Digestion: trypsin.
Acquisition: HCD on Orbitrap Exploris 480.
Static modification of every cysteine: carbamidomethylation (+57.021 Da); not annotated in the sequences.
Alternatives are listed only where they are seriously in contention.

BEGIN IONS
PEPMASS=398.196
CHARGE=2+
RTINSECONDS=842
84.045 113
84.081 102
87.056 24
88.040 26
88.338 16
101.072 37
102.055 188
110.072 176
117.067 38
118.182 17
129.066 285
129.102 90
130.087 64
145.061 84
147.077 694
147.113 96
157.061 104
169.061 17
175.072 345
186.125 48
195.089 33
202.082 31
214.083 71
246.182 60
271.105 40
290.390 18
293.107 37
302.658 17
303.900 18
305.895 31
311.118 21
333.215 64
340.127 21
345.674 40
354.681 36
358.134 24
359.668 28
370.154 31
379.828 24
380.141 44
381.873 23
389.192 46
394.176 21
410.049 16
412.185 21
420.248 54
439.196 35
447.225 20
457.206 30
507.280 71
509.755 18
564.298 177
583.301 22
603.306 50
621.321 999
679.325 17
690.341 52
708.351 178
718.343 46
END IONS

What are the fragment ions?
y1 147.113, y2 246.182, y3 333.215, y4 420.248, y5 507.280, y6 564.298, y7 621.321, y8 708.351, y8^2+ 354.681, b2 175.072, y1-H2O 129.102, y1-NH3 130.087, y7-H2O 603.306, y8-H2O 690.341, y8-H2O^2+ 345.674, b2-H2O 157.061, b3-H2O 214.083, b4-H2O 271.105, b5-H2O 358.134, a2 147.077, precursor-H2O^2+ 389.192, int. SG-CO 117.067, int. SG 145.061, int. SGG 202.082, imm(K-NH3) 84.081

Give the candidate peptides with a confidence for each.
{"SSGGSSSVK": "99%"}

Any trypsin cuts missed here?
No missed cleavages.

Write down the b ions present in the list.
b2.

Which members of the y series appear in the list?
y1, y2, y3, y4, y5, y6, y7 and y8.